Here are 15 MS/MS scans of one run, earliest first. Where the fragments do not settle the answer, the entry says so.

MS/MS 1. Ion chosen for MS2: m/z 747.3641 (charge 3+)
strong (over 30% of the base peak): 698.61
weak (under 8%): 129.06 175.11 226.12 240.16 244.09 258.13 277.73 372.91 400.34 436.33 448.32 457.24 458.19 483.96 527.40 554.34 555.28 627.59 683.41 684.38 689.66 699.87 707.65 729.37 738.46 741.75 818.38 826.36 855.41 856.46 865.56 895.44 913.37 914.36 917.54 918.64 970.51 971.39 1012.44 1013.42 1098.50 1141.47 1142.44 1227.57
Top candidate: no confident match

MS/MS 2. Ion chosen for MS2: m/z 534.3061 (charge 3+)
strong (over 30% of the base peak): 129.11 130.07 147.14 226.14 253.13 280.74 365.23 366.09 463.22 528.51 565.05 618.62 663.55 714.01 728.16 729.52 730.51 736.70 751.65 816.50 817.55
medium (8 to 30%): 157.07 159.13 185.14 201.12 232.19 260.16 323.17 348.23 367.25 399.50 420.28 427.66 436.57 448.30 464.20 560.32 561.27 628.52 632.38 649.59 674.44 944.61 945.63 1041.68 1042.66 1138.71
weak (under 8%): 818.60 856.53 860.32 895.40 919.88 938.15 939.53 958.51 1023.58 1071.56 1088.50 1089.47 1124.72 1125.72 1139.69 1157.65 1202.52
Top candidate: HDLPPPKSPALSTLK (firm)
PTMs: none
Molecular formula: C73H121N19O21
Taxon: Mus musculus
Stretches of unproven order: H1-D2, A10-L11, S12-T13
Marked peaks:
728.16 b_14²⁺
463.22 b_4
729.52 y_7
129.11 y_1-H2O
366.09 b_3
816.50 y_8
280.74 b_5²⁺
147.14 y_1
365.23 y_7²⁺
730.51 y_7+i
618.62 y_12²⁺
528.51 parent-H2O³⁺
253.13 b_2
817.55 y_8+i
436.57 b_8²⁺
464.20 b_4+i
348.23 b_3-H2O or y_10³⁺
1041.68 y_10
632.38 y_6
560.32 b_5
232.19 b_4²⁺
944.61 y_9
448.30 y_4
427.66 b_8-H2O²⁺
367.25 b_3+i
1042.66 y_10+i
1138.71 y_11
260.16 y_2
945.63 y_9+i
1139.69 y_11+i

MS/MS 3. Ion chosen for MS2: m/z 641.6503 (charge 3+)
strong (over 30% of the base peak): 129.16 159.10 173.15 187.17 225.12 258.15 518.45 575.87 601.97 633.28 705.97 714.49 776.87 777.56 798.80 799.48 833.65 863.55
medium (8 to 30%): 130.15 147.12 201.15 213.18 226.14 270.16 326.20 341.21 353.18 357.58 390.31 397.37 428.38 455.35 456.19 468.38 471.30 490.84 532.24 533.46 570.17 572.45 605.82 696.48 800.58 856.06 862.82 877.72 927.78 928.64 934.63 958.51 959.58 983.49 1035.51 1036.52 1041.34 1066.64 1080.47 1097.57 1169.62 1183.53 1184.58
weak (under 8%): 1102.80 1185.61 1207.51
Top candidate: none found

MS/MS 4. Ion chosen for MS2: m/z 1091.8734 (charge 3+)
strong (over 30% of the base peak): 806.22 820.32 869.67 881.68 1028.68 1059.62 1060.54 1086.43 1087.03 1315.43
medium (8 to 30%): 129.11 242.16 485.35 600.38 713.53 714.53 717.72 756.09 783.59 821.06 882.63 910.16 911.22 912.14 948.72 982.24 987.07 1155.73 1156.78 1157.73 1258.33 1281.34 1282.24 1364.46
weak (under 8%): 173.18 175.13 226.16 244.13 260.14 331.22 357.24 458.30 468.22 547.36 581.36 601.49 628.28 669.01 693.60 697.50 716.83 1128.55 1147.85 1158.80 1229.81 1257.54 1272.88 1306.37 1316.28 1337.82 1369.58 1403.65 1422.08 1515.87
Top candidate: STAATDVNGFKPSGSENPKNNGNSADLPLSRK (good)
PTMs: none
Molecular formula: C136H221N43O51
Taxon: Mus musculus
Stretches of unproven order: S1-A3, V7-N8, G9-F10, K11-N17, P18-K19, N20-D26, P28-K32
Marked peaks:
806.22 y_15²⁺
1155.73 y_22²⁺
713.53 y_6
1281.34 b_26²⁺
600.38 y_5
910.16 y_26³⁺
982.24 y_28³⁺
1364.46 y_26²⁺
714.53 y_6+i
485.35 y_4-H2O
242.16 b_3-H2O
129.11 y_1-H2O
260.14 b_3
357.24 y_6²⁺
1257.54 y_24²⁺
1337.82 b_27²⁺
1422.08 y_27²⁺
601.49 y_5+i
331.22 b_4
628.28 b_7-H2O
693.60 y_13²⁺
547.36 b_6
1403.65 b_15-NH3

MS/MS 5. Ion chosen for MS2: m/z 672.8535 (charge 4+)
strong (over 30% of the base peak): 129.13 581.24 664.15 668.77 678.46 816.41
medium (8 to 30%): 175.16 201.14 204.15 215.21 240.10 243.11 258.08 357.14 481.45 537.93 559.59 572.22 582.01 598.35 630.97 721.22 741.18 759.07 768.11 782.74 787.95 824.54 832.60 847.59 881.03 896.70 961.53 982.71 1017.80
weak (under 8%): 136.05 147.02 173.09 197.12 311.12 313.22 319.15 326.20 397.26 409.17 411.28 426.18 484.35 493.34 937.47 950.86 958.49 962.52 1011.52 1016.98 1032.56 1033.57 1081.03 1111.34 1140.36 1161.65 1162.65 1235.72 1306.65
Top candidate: ELTALKGALKEEVASHDQEVEHVR (firm)
PTMs: none
Molecular formula: C115H190N34O40
Taxon: Mus musculus
Stretches of unproven order: E1-L2, A4-L5, A8-K10, E12-V13, S15-H16, D17-E21, H22-V23
Marked peaks:
668.77 parent-H2O⁴⁺
816.41 y_22³⁺
678.46 y_18³⁺
768.11 y_13²⁺
215.21 a_2
782.74 y_21³⁺
759.07 y_20³⁺ or y_13-H2O²⁺
832.60 y_14²⁺
896.70 y_15²⁺ or y_7
357.14 b_7²⁺
721.22 y_19³⁺
598.35 y_15³⁺ or b_17³⁺
243.11 b_2
175.16 y_1
411.28 y_3
397.26 b_4-H2O
1011.52 y_8
326.20 b_3-H2O
1081.03 y_19²⁺
1306.65 y_11
1235.72 y_10

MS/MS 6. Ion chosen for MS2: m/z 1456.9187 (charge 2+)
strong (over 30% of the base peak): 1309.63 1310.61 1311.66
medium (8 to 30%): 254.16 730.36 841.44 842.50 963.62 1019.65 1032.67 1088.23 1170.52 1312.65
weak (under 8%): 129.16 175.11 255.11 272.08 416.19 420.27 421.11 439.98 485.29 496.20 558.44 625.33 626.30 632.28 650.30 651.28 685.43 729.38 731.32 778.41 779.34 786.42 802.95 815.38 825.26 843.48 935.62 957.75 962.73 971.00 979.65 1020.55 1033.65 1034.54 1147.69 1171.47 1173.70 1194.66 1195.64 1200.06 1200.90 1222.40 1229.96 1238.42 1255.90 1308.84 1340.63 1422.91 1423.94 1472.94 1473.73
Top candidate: KPIHLILIHLAFTNILILLTKGFRK (speculative)
Marked peaks:
1032.67 b_18²⁺
962.73 y_8
815.38 b_7
685.43 b_6-NH3
129.16 y_1-H2O

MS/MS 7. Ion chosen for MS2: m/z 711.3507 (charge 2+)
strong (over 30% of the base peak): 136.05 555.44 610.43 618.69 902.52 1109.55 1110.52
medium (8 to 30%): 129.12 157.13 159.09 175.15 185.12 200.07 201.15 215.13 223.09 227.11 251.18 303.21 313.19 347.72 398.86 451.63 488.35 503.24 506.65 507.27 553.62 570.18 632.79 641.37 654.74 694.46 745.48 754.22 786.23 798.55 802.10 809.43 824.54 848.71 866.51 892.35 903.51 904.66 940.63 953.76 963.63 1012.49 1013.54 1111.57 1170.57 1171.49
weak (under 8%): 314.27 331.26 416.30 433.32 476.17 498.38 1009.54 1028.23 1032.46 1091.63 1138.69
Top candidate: LAQPPEFYEEAK (good)
PTMs: none
Molecular formula: C66H96N14O21
Taxon: Mus musculus
Stretches of unproven order: F7-Y8, E9-K12
Marked peaks:
1109.55 y_9
555.44 y_9²⁺
1110.52 y_9+i
136.05 immonium Y
610.43 y_10-H2O²⁺
1012.49 y_8
129.12 y_1-H2O
185.12 b_2
157.13 a_2
1013.54 y_8+i
313.19 b_3
201.15 y_2-NH3
654.74 y_11²⁺
786.23 y_6
506.65 y_8²⁺
200.07 y_2-H2O
507.27 b_5
476.17 y_4
1091.63 y_9-H2O

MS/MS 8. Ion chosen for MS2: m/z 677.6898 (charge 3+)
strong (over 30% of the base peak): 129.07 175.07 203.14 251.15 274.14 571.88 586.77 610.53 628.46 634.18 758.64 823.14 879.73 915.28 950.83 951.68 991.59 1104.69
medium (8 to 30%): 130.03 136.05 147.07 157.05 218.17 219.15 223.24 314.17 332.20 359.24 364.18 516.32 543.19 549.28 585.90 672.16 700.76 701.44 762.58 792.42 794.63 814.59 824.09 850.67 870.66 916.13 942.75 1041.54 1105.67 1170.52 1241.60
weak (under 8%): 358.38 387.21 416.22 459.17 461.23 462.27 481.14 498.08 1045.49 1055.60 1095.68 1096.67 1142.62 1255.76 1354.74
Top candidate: MAALEDKNSLLREVENAK (firm)
PTMs: none
Molecular formula: C85H147N25O30S
Taxon: Mus musculus
Stretches of unproven order: K7-S9, L10-V14
Marked peaks:
915.28 y_16²⁺
823.14 y_14²⁺
610.53 y_16³⁺
879.73 y_15²⁺
175.07 a_2
758.64 y_13²⁺
274.14 b_3
634.18 y_17³⁺
203.14 b_2
950.83 y_17²⁺
129.07 y_1-H2O
586.77 y_15³⁺
700.76 y_12²⁺
516.32 b_5
147.07 y_1
870.66 y_15-H2O²⁺
850.67 b_15²⁺
332.20 y_3
543.19 y_5-NH3 or y_14-H2O³⁺
218.17 y_2
359.24 a_4
549.28 y_14³⁺
314.17 y_3-H2O
461.23 y_4
387.21 b_4
498.08 b_5-H2O
1255.76 y_11-NH3
481.14 b_9²⁺
1055.60 b_10-H2O

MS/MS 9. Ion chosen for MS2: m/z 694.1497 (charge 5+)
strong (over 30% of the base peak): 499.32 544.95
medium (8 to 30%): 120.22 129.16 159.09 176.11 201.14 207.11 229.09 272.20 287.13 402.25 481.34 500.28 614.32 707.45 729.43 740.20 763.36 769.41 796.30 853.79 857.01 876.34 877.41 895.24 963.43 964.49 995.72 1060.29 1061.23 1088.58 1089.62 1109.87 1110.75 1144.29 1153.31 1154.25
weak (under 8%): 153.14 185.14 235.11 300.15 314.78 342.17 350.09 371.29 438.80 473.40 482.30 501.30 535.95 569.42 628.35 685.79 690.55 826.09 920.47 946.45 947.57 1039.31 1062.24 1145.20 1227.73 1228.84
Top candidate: unassigned

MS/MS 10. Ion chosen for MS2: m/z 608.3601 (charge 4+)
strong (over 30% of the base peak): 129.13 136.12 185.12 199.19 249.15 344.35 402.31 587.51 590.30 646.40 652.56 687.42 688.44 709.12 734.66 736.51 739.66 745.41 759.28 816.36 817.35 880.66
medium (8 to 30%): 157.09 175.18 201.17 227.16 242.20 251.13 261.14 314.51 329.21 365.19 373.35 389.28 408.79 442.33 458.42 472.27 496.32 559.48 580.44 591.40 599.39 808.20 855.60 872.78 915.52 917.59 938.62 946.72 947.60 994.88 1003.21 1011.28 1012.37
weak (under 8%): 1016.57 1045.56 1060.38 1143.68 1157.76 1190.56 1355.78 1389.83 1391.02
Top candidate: IKFVVKKPELVVSYLPPGMASK (good)
PTMs: none
Molecular formula: C116H192N26O28S
Taxon: Mus musculus
Stretches of unproven order: I1-K2, K6-S13, P17-K22
Marked peaks:
687.42 y_7
344.35 y_7²⁺
816.36 b_14²⁺
136.12 immonium Y
129.13 y_1-H2O
734.66 b_13²⁺
688.44 y_7+i
590.30 y_6
587.51 b_5
559.48 a_5
591.40 y_6+i
872.78 b_15²⁺
242.20 b_2
389.28 b_3

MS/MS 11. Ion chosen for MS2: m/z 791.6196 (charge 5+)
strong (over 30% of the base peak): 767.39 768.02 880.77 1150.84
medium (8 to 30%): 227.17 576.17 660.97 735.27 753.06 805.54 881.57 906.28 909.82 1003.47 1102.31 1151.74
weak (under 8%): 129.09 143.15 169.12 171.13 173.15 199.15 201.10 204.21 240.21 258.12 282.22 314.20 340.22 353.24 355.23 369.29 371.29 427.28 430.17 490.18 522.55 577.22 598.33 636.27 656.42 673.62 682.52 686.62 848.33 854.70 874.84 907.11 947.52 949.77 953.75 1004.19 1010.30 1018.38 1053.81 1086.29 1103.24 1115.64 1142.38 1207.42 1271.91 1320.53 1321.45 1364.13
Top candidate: AVSLFSLNDPALSPEIPPAHSPVHSHLSLERGPQTPR (firm)
PTMs: none
Molecular formula: C176H277N51O53
Taxon: Mus musculus
Stretches of unproven order: A1-V2, F5-D9, P10-A11, P14-E15, P18-A19, H20-S21, P22-G32, P33-R37
Marked peaks:
767.39 y_21³⁺
1150.84 y_21²⁺
880.77 y_24³⁺
909.82 y_25³⁺
1102.31 y_20²⁺
906.28 y_16²⁺
735.27 y_20³⁺
805.54 y_22³⁺
1003.47 y_28³⁺
947.52 b_9
1018.38 y_18²⁺
143.15 a_2
258.12 b_3
1320.53 y_24²⁺
171.13 b_2
353.24 b_4-H2O
240.21 b_3-H2O
355.23 y_3-H2O
1115.64 b_11
371.29 b_4
1207.42 y_22²⁺
598.33 y_5

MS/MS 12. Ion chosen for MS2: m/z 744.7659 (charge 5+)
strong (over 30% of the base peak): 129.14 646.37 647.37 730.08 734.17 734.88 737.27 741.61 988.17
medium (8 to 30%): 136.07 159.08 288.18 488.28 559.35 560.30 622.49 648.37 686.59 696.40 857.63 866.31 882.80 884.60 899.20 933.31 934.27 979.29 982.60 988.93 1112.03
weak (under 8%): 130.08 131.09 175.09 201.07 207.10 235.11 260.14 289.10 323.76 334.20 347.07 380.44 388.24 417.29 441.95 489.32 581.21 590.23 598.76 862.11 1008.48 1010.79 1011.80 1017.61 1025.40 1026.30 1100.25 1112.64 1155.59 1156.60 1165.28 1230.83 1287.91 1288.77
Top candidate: unknown

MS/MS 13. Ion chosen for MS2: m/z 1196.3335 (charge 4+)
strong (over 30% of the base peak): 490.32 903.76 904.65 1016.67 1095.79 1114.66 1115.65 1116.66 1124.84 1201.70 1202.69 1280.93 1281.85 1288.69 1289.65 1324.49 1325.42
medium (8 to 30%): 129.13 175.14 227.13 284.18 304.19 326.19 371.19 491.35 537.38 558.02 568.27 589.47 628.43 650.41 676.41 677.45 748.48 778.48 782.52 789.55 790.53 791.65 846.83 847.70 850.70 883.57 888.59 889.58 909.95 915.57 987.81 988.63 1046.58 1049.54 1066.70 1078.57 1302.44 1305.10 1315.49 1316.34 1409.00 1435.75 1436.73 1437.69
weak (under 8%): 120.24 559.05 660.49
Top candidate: no confident match

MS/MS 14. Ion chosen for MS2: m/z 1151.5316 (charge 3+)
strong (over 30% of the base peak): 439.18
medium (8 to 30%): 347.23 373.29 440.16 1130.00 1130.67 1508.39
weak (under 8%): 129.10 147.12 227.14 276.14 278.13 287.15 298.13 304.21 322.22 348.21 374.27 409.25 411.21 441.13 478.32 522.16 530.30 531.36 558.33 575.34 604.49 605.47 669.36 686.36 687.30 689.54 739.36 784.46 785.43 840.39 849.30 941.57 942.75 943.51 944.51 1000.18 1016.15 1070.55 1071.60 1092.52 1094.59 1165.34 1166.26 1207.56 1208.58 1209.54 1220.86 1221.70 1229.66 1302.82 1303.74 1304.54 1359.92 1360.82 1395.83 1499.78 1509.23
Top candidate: THVVRFHECVEETELYCGLCGESIGERNSR (good)
PTMs: none
Molecular formula: C144H226N44O49S3
Taxon: Mus musculus
Stretches of unproven order: T1-V4, R5-H7, E8-C17, G18-L19, C20-R30
Marked peaks:
439.18 b_7²⁺
1508.39 y_26²⁺
1207.56 y_11
689.54 y_13²⁺
575.34 b_5-H2O

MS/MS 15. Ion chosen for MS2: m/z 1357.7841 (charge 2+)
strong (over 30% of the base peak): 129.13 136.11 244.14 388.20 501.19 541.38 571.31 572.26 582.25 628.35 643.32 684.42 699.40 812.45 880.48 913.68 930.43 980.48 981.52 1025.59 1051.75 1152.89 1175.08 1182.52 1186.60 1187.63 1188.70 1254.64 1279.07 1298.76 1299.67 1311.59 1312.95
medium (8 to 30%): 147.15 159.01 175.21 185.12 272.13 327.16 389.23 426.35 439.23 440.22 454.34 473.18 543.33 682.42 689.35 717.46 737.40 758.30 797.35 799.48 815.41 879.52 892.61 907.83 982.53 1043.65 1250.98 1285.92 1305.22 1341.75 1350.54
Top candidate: unidentified

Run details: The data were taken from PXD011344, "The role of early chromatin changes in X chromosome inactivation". The sample originates from Mus musculus. Conditions of this sample: strain: TX1072 female embryonic stem cell line or derived clone; material: embryonic stem cell nuclear extract; extract: anti-FLAG immunoprecipitation, on-bead digest. Digestion was done with trypsin. The mass spectrometer used was Orbitrap Fusion, with HCD as the fragmentation method. Fragment m/z values are accurate only to about 0.5.